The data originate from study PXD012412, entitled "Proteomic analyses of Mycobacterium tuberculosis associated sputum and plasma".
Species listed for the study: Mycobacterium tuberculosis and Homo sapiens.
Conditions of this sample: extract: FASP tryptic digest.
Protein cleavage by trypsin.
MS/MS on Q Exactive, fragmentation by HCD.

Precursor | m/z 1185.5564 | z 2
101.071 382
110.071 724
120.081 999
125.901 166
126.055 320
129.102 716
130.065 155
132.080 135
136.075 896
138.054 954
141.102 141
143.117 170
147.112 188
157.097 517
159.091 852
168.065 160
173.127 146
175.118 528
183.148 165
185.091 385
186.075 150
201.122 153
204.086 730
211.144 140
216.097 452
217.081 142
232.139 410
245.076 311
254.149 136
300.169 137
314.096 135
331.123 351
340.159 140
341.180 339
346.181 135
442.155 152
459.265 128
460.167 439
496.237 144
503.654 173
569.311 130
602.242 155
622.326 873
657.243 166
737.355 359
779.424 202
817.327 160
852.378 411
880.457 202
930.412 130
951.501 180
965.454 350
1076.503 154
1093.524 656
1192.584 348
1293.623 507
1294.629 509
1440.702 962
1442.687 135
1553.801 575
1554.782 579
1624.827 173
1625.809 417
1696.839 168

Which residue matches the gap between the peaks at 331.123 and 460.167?
They sit 129.044 apart, and that matches glutamate (E) (residue mass 129.043).

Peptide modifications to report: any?
Nope.

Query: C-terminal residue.
That is arginine (R).

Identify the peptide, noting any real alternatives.
SQDESGAAAIFTVQLDDYLNGR (0.99)

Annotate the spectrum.
Imm-Q 101.07
Imm-F 120.08
Imm-Y 136.08
TV-CO internal 173.13
y1+ 175.12
TV internal 201.12
b2+ 216.10
ES internal 217.08
y2+ 232.14
DE internal 245.08
b3-NH3+ 314.10
b3+ 331.12
y3+ 346.18
b4-H2O+ 442.16
y4+ 459.27
b4+ 460.17
y5+ 622.33
b7-H2O+ 657.24
y6+ 737.36
b9+ 817.33
y7+ 852.38
b10+ 930.41
y8+ 965.45
y9-NH3+ 1076.50
y9+ 1093.52
y10+ 1192.58
y11+ 1293.62
y11+ iso1 1294.63
y12+ 1440.70
y13+ 1553.80
y14+ 1624.83

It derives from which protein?
Gelsolin (GSN, P06396, Homo sapiens), residues 121 to 142; the same sequence is also encoded elsewhere (other genes: 1).

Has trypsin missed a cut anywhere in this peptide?
Count: 0.

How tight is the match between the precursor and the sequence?
The theoretical m/z is 1185.5640, which gives an error of -6.4 ppm.